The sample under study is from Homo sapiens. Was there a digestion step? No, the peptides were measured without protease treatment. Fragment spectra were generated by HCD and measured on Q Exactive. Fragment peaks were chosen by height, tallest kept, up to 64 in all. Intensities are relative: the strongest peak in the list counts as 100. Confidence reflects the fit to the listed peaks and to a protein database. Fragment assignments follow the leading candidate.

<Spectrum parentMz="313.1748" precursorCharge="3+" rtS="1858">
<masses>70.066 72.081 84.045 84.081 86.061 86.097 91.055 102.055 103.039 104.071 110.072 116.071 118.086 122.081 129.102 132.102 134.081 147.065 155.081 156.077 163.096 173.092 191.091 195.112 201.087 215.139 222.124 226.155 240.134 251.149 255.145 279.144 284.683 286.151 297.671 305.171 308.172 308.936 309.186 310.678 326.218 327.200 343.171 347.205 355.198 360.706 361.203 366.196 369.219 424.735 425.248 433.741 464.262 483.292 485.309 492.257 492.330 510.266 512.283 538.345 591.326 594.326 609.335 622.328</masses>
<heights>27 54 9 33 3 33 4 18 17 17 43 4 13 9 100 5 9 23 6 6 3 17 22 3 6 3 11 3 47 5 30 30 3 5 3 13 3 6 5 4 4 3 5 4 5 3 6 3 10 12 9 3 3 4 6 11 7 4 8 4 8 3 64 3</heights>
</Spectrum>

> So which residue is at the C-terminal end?
V, that is, valine.

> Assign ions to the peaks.
y(6)	609.335
imm(V)	72.081
imm(H)	110.072
imm(K-NH3)	84.081
imm(L/I)	86.097
y(2)	255.145
imm(P)	70.066
imm(E)	102.055
a(2)	173.092
y(1)	118.086
y(6)++	305.171
y(8)-H2O++	424.735
internal PSGIH	492.257
y(7)++	369.219
imm(E-H2O)	84.045
y(4)	425.248
y(6)-H2O	591.326
y(5)	512.283
b(2)	201.087
internal EKP	355.198
internal IH	251.149
y(8)++	433.741
y(7)-NH3++	360.706
internal KP	226.155
internal GIH	308.172

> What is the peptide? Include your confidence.
* AEKPSGIHV (confidence 0.99)

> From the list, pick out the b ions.
b2.

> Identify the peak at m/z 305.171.
m/z 305.171 corresponds to y(6)++, i.e. the last 6 residues (PSGIHV), charge 2+.

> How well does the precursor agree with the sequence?
Error in ppm: -0.3 (calculated m/z 313.1749).

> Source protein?
DBH-like monooxygenase protein 1 (MOXD1, Q6UVY6), residues 375 to 383.